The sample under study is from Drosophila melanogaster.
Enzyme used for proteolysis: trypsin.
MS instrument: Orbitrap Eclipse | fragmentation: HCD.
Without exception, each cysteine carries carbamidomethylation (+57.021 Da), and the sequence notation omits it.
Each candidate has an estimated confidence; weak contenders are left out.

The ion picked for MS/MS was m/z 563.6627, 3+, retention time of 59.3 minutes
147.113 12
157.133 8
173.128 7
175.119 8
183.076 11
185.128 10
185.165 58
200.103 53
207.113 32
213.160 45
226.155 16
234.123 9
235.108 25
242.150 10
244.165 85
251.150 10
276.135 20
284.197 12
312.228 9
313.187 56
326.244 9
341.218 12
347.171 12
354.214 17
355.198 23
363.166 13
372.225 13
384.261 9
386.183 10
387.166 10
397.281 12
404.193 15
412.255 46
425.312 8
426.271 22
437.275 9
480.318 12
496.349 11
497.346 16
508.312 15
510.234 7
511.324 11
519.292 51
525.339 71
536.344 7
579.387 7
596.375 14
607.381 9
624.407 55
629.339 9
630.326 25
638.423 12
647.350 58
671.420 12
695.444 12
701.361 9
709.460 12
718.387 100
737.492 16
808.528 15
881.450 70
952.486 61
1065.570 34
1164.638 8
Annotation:
m/z 147.113: y1
m/z 157.133: LA-CO internal
m/z 185.128: LA internal
m/z 185.165: a2
m/z 200.103: AQ internal
m/z 207.113: AY-CO internal
m/z 213.160: b2
m/z 226.155: y2-H2O
m/z 235.108: AY internal
m/z 242.150: QL internal
m/z 244.165: y2
m/z 276.135: QF internal
m/z 284.197: b3
m/z 313.187: LAQ internal
m/z 326.244: LVI internal
m/z 341.218: QLV internal
m/z 347.171: AQF internal
m/z 354.214: y3-H2O
m/z 355.198: y3-NH3
m/z 363.166: YAQ internal
m/z 372.225: y3
m/z 384.261: a4
m/z 397.281: LVIA internal
m/z 404.193: QFQ internal
m/z 412.255: b4
m/z 426.271: LAQL internal
m/z 497.346: a5
m/z 508.312: b5-NH3
m/z 510.234: YAQF internal
m/z 519.292: y4
m/z 525.339: b5
m/z 607.381: b6-NH3
m/z 624.407: b6
m/z 630.326: y5-NH3
m/z 647.350: y5
m/z 701.361: y6-NH3
m/z 718.387: y6
m/z 737.492: b7
m/z 808.528: b8
m/z 881.450: y7
m/z 952.486: y8
m/z 1065.570: y9
m/z 1164.638: y10
Top hit: VLAQLVIAYAQFQPK
Estimated confidence: 0.99
Modified residues: none
Chemical formula: C81H129N19O20
Precursor error: +0.1 ppm
Bond coverage: 13 of 14
Protein match: Signal recognition particle subunit SRP72 (Srp72, Q5BHY9)
Residues: 477-491
Observed mass: 1687.966 Da
Residues the ladder does not order: V1-L2